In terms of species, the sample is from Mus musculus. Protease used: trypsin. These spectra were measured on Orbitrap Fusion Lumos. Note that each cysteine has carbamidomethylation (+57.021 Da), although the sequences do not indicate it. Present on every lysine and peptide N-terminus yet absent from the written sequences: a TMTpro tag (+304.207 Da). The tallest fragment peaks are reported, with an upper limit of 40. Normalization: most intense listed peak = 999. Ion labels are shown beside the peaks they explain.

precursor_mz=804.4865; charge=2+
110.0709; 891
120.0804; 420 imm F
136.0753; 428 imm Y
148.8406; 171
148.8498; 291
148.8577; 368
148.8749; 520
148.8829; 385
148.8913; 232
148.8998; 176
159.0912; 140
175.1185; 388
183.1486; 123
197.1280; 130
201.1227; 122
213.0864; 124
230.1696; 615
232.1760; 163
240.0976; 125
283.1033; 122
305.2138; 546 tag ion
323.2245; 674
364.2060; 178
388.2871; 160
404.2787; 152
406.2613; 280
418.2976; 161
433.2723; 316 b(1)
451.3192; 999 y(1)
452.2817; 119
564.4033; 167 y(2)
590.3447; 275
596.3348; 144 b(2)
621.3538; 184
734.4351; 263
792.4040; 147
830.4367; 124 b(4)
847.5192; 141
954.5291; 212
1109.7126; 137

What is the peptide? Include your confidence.
QYFSTLIK, 99%

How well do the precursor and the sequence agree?
The calculated value is m/z 804.4863, and the resulting error is +0.3 ppm.

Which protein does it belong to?
Chitinase-3-like protein 1 (Chi3l1, Q61362), residues 157 to 164.

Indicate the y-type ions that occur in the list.
y1 and y2.